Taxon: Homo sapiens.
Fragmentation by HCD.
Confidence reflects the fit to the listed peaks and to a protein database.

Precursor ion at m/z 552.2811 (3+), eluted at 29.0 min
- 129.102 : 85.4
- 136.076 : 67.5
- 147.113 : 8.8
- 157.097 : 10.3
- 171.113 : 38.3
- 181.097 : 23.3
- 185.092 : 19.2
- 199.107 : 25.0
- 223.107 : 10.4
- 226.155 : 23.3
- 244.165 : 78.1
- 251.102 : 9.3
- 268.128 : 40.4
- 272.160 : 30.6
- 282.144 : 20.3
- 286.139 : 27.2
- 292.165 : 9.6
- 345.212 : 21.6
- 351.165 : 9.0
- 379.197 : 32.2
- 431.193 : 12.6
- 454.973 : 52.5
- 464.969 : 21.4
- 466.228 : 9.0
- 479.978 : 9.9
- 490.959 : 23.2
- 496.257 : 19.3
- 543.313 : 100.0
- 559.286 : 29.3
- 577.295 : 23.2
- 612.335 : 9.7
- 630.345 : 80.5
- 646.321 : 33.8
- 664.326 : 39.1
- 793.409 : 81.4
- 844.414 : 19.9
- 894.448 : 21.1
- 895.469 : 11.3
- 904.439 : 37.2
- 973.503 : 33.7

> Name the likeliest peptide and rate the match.
KYSPTSPTYSPTTPK
Confidence: almost certain

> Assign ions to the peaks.
y1-H2O+ = 129.102; immonium Y = 136.076; y1+ = 147.113; internal SP-CO = 157.097; internal PT-CO = 171.113; b3-H2O++ = 181.097; internal SP = 185.092; internal PT = 199.107; internal YS-CO = 223.107; y2-H2O+ = 226.155; y2+ = 244.165; internal YS = 251.102; internal SPT-H2O = 268.128; y5++ = 272.160; internal SPT = 286.139; b2+ = 292.165; y3+ = 345.212; b3+ = 379.197; y9++ = 496.257; y5+ = 543.313; b5-H2O+ = 559.286; b5+ = 577.295; y6-H2O+ = 612.335; y6+ = 630.345; b6-H2O+ = 646.321; b6+ = 664.326; y7+ = 793.409; b8-H2O+ = 844.414; y8+ = 894.448; y9-H2O+ = 973.503

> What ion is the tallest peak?
The ion y5+ accounts for m/z 543.313: the last 5 residues (PTTPK), charge 1+.

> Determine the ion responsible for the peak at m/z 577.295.
m/z 577.295, ion b5+, the first 5 residues (KYSPT), charge 1+.

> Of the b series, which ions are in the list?
b2, b3, b5 and b6.

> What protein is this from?
DNA-directed RNA polymerase II subunit RPB1 (POLR2A, P24928), residues 1873 to 1887.